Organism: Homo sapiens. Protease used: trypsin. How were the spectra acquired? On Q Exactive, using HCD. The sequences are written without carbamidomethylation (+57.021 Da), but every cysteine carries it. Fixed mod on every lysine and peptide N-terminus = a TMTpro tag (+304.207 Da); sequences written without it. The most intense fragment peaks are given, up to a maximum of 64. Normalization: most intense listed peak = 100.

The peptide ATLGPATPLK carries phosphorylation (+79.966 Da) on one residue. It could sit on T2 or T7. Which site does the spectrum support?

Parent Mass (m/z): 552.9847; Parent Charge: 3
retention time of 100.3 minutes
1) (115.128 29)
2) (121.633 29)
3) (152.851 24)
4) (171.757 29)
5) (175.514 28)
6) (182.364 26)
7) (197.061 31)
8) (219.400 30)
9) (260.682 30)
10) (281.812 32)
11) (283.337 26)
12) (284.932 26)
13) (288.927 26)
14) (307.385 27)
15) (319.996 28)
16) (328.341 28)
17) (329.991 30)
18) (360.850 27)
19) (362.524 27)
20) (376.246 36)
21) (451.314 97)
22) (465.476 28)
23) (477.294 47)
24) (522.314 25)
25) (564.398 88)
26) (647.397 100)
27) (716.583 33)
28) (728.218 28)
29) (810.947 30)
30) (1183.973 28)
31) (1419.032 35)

The residue carrying it is T7: ATLGPAT(+79.97)PLK. b2 at 477.294 and b4 at 647.397: consistent with T7, not with T2.

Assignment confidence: 99%
Fragment assignments: 451.314 -> y1 | 564.398 -> y2 | 376.246 -> b1 | 477.294 -> b2 | 647.397 -> b4